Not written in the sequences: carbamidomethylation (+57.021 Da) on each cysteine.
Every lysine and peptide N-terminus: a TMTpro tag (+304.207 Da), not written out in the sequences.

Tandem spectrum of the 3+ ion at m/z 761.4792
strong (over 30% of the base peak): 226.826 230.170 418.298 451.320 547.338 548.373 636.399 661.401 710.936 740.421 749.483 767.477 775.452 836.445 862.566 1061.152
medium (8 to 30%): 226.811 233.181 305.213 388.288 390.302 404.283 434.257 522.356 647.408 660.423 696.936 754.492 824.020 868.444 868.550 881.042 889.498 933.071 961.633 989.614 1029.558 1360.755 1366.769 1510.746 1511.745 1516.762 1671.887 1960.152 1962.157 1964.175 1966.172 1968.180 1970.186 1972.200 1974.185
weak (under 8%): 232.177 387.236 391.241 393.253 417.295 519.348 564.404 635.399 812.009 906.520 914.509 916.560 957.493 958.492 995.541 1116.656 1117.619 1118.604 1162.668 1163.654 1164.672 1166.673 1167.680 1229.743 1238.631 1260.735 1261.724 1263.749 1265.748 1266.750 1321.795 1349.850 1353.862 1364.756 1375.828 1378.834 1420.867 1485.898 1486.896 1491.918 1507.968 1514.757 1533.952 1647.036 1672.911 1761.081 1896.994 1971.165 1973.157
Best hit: IELDNKVIINAK
Reliability: secure, 99%
Theoretical neutral mass: 2281.4191 Da
Protein match: Translation initiation factor IF-1 (infA, Q6MPA6)
Measured neutral mass: 2281.416 Da
Peak assignments:
305.213,whole tag
390.302,a1
418.298,b1
451.320,y1
519.348,a2
522.356,y2
547.338,b2
636.399,y3
660.423,b3
661.401,b6++
710.936,b7++
749.483,y4
754.492,y8++
767.477,b8++
775.452,b4
812.009,y9++
824.020,b9++
862.566,y5
868.550,y10++
881.042,b10++
889.498,b5
916.560,b11++
933.071,y11++
961.633,y6
1321.795,b6
1420.867,b7
1507.968,y8
1533.952,b8
1647.036,b9
1761.081,b10

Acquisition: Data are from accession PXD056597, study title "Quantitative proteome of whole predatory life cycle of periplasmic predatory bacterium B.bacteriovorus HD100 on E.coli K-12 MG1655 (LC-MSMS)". Taxon: Bdellovibrio bacteriovorus HD100. Sample conditions: strain: HD100 and K-12 MG1655; material: cell pellet; genotype: wild type; medium: Ca/HEPES buffer. Digested with trypsin. Run on Orbitrap Fusion Lumos.